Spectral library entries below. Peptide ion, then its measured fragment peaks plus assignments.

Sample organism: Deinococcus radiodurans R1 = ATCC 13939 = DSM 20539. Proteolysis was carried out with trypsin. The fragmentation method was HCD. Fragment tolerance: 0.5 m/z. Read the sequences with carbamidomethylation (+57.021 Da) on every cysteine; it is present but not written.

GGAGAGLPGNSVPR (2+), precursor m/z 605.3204
120.14, int 30
131.14, int 13
143.16, int 15
157.14, int 13 (y1-H2O)
159.08, int 18
173.18, int 14
175.23, int 18 (y1)
217.21, int 13
229.27, int 12
243.22, int 14 (b4)
245.24, int 15
272.36, int 14 (y2)
286.24, int 20 (a5)
299.58, int 13
314.35, int 20 (b5)
331.28, int 13
353.18, int 12 (b6-H2O)
371.27, int 22 (b6 or y3)
387.25, int 15
405.30, int 12
439.66, int 16
455.22, int 12
456.32, int 22 (a7)
461.39, int 18
463.03, int 13
466.33, int 28 (b7-H2O)
472.55, int 17
489.06, int 13
561.39, int 23
569.47, int 22
576.33, int 17
587.26, int 57
596.19, int 28
607.43, int 13
726.47, int 100 (y7)
727.48, int 20 (y7 M+1)
849.34, int 12
896.61, int 60 (y9)
897.64, int 16 (y9 M+1)
920.55, int 12 (b12-H2O)
Confidence in the match: 0.99

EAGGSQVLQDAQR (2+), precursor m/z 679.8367
136.07, int 12
173.28, int 9 (a2)
175.17, int 20 (y1)
183.15, int 12 (b2-H2O)
252.17, int 12
258.14, int 11 (b3)
269.16, int 10
277.10, int 8
297.13, int 19 (b4-H2O)
298.31, int 9
338.19, int 14
368.13, int 9
374.22, int 19 (y3 or a5)
384.17, int 9 (b5-H2O)
401.20, int 12
425.23, int 10
441.23, int 9
443.47, int 13
489.40, int 37 (y4)
494.31, int 20
502.31, int 10 (a6)
503.12, int 10
555.18, int 10
584.25, int 10
600.33, int 12 (y5-NH3)
611.57, int 22
617.37, int 52 (y5)
618.11, int 10
630.31, int 10
659.26, int 9
662.52, int 12
730.47, int 100 (y6)
731.59, int 34 (y6 M+1)
741.47, int 25
805.49, int 36
829.54, int 63 (y7)
830.67, int 25 (y7 M+1)
957.63, int 15 (y8)
975.49, int 10
1044.67, int 14 (y9)
Confidence in the match: 0.99

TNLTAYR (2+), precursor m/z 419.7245
101.10, int 11
105.20, int 57
110.12, int 23
120.20, int 49
121.19, int 16
129.18, int 44
130.21, int 28
136.18, int 12 (imm Y)
147.18, int 18
149.04, int 36
159.11, int 24
171.15, int 14
175.16, int 25 (y1)
181.10, int 28
191.13, int 20
192.18, int 16
198.20, int 21 (b2-H2O)
199.12, int 29 (b2-NH3)
216.18, int 93 (b2)
217.17, int 13
284.28, int 22
294.27, int 33
295.18, int 11
311.32, int 16 (b3-H2O)
312.22, int 11
321.10, int 16
338.26, int 19 (y2)
367.38, int 11
378.01, int 15
387.50, int 14
392.38, int 15
402.25, int 12
409.31, int 40 (y3)
509.40, int 19
510.41, int 100 (y4)
622.45, int 27
623.53, int 94 (y5)
720.63, int 22
733.48, int 15
737.63, int 15
Confidence in the match: 0.99